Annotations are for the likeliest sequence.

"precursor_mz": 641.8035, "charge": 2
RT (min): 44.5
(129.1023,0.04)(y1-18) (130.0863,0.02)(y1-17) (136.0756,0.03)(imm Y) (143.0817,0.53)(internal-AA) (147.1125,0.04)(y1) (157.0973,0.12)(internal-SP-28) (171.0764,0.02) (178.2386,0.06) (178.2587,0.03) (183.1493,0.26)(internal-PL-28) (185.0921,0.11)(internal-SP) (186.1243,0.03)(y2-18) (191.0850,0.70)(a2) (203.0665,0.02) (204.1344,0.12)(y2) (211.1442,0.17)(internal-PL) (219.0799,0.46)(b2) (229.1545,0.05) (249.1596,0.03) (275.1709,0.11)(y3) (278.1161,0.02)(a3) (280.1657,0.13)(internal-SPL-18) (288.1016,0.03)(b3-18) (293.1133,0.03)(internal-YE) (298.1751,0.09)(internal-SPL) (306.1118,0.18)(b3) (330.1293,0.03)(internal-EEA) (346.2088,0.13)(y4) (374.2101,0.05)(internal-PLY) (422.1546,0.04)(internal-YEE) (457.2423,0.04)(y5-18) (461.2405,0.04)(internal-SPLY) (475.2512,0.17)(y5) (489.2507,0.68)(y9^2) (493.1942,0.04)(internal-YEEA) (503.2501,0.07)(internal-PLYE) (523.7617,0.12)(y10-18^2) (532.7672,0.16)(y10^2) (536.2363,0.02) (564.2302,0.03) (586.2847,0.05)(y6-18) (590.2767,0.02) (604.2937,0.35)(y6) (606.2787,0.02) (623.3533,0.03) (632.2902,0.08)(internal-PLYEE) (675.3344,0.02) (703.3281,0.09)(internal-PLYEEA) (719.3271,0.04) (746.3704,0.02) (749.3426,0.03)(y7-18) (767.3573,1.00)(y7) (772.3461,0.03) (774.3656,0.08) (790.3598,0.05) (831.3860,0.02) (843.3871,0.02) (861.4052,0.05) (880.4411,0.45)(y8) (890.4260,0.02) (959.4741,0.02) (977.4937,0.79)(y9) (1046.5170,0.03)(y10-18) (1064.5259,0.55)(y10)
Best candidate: SMSPLYEEAAGK
P(correct): 99%
Mods: none; Elemental formula: C55H87N13O20S; Explained intensity: 92%; Bonds covered: 10 of 11; Observed mass: 1281.592 Da; Stretches of unproven order: S1-M2

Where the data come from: Derived from Moorella thermoacetica ATCC 39073. Sample details: strain: ATCC 39073. Enzyme used for proteolysis: trypsin. Which instrument and fragmentation? Orbitrap Fusion Lumos and HCD.